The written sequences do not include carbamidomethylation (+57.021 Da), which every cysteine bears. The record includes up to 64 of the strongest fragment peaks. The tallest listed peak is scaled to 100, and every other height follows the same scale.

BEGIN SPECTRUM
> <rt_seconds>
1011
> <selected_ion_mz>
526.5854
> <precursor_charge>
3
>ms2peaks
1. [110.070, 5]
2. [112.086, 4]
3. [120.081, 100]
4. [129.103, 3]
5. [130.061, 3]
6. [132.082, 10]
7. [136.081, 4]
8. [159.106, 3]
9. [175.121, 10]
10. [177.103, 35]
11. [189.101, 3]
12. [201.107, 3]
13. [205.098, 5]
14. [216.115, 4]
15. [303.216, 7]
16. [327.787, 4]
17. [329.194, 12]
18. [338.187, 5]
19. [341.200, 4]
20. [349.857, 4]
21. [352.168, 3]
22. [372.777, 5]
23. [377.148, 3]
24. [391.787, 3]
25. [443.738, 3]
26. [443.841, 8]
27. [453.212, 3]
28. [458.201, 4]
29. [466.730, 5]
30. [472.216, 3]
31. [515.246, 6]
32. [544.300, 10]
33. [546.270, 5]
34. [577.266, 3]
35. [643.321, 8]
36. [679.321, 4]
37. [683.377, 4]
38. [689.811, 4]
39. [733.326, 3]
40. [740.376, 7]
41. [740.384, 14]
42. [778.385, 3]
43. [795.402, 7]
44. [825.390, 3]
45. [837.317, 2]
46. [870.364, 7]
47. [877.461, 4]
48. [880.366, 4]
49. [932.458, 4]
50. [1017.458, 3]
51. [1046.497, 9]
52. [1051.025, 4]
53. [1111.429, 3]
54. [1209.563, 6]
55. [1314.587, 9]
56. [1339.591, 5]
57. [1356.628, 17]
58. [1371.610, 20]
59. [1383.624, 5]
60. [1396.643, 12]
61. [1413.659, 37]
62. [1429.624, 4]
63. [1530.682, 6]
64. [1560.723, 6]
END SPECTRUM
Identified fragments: no ion series assigned
Putative peptide: unknown
Neutral mass: 1576.734 Da

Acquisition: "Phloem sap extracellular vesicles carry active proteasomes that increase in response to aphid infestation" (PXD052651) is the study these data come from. The sample was taken from Cucumis melo var. momordica. Sample conditions: material: phloem sap extracellular vesicles. The protease here was trypsin. The instrument in this experiment was TripleTOF 5600.